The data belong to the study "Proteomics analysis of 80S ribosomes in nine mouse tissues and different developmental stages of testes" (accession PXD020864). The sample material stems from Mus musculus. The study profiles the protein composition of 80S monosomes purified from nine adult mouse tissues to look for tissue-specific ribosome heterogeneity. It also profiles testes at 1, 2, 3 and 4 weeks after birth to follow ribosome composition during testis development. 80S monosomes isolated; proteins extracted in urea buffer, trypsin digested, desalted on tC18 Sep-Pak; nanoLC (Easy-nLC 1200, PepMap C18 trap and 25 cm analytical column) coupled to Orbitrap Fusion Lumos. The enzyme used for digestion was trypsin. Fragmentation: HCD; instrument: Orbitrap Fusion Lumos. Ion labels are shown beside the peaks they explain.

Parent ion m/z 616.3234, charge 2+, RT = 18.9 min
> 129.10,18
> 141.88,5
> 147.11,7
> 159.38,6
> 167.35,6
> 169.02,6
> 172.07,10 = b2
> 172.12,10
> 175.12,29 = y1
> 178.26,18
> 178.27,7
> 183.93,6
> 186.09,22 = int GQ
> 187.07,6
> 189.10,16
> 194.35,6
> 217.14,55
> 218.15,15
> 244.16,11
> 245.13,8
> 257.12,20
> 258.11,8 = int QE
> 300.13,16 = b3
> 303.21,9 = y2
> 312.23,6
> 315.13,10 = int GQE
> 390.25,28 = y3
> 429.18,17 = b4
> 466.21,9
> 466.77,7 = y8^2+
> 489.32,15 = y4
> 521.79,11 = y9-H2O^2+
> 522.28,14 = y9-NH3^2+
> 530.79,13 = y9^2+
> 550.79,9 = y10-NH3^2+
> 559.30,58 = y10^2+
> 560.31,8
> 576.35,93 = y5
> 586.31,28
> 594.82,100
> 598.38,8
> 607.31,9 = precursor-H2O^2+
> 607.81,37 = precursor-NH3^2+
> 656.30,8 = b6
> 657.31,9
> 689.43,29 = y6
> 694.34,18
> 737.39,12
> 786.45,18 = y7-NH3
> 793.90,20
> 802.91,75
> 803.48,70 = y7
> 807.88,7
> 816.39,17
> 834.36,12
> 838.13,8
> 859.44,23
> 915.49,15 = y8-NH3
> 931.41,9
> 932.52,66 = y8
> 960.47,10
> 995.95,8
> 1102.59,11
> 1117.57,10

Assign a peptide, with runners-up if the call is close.
  [Carbamyl]-AGQENISVSKR 0.90

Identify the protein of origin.
Sodium/potassium-transporting ATPase subunit alpha-2 (Atp1a2, Q6PIE5), residues 433 to 443.

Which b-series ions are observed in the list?
b2, b3, b4 and b6.

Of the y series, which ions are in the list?
y1, y2, y3, y4, y5, y6, y7, y8, y9 and y10.